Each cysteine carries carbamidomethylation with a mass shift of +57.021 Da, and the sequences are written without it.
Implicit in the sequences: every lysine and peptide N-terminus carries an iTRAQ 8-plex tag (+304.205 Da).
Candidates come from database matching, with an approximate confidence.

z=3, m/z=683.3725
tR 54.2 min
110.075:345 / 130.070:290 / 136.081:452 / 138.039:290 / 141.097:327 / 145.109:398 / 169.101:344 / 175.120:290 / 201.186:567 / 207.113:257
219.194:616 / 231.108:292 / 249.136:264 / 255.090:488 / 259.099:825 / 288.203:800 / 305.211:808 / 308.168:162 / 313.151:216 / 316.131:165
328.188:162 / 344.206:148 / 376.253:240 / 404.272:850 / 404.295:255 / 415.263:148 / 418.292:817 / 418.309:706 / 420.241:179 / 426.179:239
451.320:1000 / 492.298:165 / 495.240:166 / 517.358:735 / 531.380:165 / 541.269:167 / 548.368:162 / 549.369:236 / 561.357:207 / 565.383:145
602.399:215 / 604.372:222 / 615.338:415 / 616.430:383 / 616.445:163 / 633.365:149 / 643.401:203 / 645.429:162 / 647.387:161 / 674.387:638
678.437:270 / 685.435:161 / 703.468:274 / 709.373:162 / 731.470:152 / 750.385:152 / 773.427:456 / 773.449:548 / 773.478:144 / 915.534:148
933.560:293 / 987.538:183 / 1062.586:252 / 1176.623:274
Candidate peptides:
- VLVSTEENVVASLDLR 99%
Mods: only the fixed ones | Calculated mass: 2047.1468 Da | Error: -24.9 ppm | Intensity explained: 26% | Cleavages seen: 10 of 15 | From protein: ER membrane protein complex subunit 1 (Ahy_A10g048168, A0A445B4I2) | Position in protein: 55-70 | Species: Arachis hypogaea
Fragment ions: 175.120 -> y1 | 288.203 -> y2 | 305.211 -> intact tag | 517.358 -> b2 | 616.430 -> b3 | 674.387 -> y6 | 703.468 -> b4 | 773.449 -> y7 | 915.534 -> b6-H2O | 933.560 -> b6 | 1062.586 -> b7 | 1176.623 -> b8

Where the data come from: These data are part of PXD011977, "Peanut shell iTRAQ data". Source organism: Arachis hypogaea. Sample conditions: run type: fraction series; material: shell; extract: high-pH reversed-phase peptide fraction; itraq channels: mixed treatment conditions. Digestion: trypsin. The experiment used TripleTOF 5600 as its mass spectrometer.